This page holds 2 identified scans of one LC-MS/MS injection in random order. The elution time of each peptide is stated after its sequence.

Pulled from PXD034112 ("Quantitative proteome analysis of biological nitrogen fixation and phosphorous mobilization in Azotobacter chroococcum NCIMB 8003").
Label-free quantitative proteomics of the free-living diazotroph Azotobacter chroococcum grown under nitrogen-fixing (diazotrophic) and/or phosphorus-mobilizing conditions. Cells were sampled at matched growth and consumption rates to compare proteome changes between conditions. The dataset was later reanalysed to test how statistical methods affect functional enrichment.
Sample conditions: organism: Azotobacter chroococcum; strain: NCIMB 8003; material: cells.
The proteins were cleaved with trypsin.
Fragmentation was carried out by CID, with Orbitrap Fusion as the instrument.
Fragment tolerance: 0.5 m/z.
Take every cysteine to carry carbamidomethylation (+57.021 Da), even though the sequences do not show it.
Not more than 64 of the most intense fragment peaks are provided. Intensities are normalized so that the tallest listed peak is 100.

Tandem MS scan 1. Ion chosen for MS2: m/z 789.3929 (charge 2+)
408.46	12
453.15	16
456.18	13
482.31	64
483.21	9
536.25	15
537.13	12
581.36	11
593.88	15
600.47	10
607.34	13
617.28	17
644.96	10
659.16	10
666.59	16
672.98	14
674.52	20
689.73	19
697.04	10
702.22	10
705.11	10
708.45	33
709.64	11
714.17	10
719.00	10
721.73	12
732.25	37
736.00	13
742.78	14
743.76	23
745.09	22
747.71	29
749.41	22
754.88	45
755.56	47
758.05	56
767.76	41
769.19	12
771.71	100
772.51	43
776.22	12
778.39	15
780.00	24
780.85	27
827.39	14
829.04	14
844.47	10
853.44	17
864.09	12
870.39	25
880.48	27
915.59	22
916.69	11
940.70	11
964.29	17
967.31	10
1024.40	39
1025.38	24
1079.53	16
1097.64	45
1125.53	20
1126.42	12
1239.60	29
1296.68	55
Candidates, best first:
1. PAIGNTGSGDTAFVDR: 99%
Fragment assignments:
| m/z | ion |
|---|---|
| 1296.68 | y(13) |
| 755.56 | b(9) |
| 1024.40 | y(10) |
| 708.45 | y(6) |
| 1239.60 | y(12) |
| 880.48 | y(8) |
| 870.39 | b(10) |
| 1025.38 | y(10) isotope |
| 1125.53 | y(11) |
| 853.44 | b(10)-NH3 |
| 453.15 | b(5) |
| 536.25 | y(4) or b(6)-H2O |
| 607.34 | y(5) |
| 1126.42 | y(11) isotope |
| 709.64 | y(6) isotope |
| 967.31 | y(9) |
Elution time: 44.8 minutes

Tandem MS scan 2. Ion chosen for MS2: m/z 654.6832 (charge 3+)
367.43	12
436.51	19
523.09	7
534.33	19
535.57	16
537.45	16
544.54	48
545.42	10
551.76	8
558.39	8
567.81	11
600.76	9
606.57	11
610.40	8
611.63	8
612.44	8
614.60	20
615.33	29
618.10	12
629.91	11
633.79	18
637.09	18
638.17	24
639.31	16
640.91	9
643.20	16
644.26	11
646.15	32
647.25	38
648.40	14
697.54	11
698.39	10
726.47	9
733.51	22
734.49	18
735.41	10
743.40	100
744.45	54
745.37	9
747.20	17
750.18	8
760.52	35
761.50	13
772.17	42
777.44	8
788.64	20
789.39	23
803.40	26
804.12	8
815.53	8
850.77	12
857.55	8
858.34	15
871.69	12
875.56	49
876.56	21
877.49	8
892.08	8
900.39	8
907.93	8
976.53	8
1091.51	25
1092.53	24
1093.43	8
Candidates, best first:
1. RDYVLLDTDKPAQNWK: 99%
Fragment assignments:
| m/z | ion |
|---|---|
| 743.40 | y(6) |
| 744.45 | y(6) isotope |
| 875.56 | b(7) |
| 544.54 | y(9)++ |
| 647.25 | b(5) |
| 760.52 | b(6) |
| 646.15 | y(5) |
| 1091.51 | b(9) |
| 876.56 | b(7) isotope |
| 534.33 | b(4) |
| 648.40 | b(5) isotope |
| 761.50 | b(6) isotope |
| 871.69 | y(7) |
| 815.53 | b(14)++ |
| 610.40 | b(10)++ |
| 976.53 | b(8) |
| 857.55 | b(7)-H2O |
Elution time: 46.1 minutes